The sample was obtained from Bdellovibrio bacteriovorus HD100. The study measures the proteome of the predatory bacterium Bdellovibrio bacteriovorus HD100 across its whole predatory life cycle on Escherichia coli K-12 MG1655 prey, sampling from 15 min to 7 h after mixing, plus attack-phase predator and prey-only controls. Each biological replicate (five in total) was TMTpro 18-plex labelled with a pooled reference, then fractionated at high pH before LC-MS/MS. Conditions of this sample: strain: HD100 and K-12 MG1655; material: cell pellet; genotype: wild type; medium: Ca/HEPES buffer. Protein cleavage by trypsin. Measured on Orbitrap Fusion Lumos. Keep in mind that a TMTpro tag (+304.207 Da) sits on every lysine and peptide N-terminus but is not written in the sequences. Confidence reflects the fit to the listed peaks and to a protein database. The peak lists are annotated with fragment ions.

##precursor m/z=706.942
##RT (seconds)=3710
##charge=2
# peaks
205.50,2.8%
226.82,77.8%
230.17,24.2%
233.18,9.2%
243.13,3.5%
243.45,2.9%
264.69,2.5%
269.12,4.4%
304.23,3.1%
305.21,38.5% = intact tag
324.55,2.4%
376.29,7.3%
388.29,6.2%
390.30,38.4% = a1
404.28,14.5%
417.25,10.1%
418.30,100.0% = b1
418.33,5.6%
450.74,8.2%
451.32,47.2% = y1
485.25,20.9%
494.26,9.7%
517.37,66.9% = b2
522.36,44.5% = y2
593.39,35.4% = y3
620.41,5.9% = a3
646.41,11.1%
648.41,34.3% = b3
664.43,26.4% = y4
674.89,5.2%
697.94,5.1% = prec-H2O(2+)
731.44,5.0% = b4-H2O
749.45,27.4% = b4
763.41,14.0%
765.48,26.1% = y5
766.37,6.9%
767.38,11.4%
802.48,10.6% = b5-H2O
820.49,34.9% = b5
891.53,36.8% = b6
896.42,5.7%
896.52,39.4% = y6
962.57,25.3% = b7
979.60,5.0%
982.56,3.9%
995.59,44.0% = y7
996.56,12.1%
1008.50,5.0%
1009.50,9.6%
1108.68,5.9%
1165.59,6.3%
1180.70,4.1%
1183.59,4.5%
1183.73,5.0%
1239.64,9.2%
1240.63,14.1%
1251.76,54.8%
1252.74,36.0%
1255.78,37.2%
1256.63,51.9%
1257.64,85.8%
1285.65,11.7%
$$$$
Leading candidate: IVMTAAAK - high, 99%
Modified residues: only the fixed ones | Molecular formula: C51[13C]14H115N11[15N]4O16S | Bond coverage: 7 of 7 | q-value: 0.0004 | Protein: Aldehyde dehydrogenase (aldH, Q6MKW1) | Species: Bdellovibrio bacteriovorus | Order not fixed by the main ion series: none